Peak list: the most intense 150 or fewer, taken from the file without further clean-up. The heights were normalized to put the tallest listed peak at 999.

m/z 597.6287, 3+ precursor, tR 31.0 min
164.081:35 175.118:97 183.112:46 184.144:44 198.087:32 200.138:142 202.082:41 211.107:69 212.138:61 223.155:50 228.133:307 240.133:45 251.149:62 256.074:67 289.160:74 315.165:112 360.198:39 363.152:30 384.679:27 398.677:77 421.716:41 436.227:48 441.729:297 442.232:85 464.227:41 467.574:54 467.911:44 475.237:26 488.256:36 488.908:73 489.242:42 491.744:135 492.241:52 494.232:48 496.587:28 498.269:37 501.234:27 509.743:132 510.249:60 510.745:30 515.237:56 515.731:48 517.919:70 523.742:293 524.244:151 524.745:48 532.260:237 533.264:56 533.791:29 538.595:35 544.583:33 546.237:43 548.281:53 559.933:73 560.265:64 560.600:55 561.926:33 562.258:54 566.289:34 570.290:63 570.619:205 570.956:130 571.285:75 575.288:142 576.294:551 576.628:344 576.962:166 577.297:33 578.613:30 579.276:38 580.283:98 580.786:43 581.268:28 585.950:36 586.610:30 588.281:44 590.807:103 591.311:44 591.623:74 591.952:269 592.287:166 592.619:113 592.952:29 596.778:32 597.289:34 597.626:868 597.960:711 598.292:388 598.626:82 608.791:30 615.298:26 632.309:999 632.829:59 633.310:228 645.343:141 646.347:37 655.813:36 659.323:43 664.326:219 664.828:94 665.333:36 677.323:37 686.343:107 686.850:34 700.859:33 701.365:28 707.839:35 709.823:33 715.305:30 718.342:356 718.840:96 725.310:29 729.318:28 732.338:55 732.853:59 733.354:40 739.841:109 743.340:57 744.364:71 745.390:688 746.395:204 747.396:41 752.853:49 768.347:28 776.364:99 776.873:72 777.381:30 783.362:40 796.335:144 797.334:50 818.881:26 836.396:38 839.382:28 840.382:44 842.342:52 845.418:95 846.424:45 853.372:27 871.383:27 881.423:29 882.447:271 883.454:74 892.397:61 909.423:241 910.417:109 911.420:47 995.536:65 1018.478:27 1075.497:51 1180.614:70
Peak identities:
y(1)	175.118
y(2)	289.160
y(3)	360.198
y(4)	488.256
y(5)	575.288
y(6)	632.309
y(7)	745.390
y(8)	882.447
y(8)(2+)	441.729
y(9)	995.536
y(9)(2+)	498.269
y(10)(2+)	533.791
y(11)	1180.614
y(11)(2+)	590.807
y(15)(2+)	839.382
y(15)(3+)	559.933
b(2)	228.133
b(6)	725.310
b(6)(2+)	363.152
b(7)	796.335
b(7)(2+)	398.677
b(8)	909.423
b(9)(2+)	523.742
b(10)(2+)	580.283
b(11)(2+)	608.791
b(2)-NH3	211.107
b(8)-NH3	892.397
b(9)-NH3(2+)	515.237
b(14)-NH3(2+)	743.340
a(2)	200.138
a(3)	315.165
a(7)	768.347
a(8)	881.423
parent-H2O(3+)	591.623
parent-NH3(3+)	591.952
parent(3+)	597.626
int LH-CO	223.155
int LH	251.149
int NALH	436.227
y(8)(2+) M+1	442.232
b(9)(2+) M+1	524.244
b(9)(2+) M+2	524.745
y(15)(3+) M+1	560.265
y(15)(3+) M+2	560.600
b(10)(2+) M+1	580.786
y(11)(2+) M+1	591.311
parent-NH3(3+) M+1	592.287
parent-NH3(3+) M+2	592.619
parent-NH3(3+) M+3	592.952
parent(3+) M+1	597.960
parent(3+) M+2	598.292
parent(3+) M+3	598.626
y(6) M+1	633.310
y(7) M+1	746.395
y(7) M+2	747.396
b(7) M+1	797.334
y(8) M+1	883.454
Top hit: LNS[Formyl]HMNALHLGSQANR (75%)
Measured neutral mass: 1789.864 Da

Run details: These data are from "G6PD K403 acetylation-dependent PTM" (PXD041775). The analysed material came from Homo sapiens. Sample details: strain: HEK293T; material: immunoprecipitated Flag-tagged G6PD (gel band); extract: anti-Flag immunoprecipitation, in-gel tryptic digest. The sample was digested using trypsin. How were the spectra acquired? On Q Exactive, using HCD.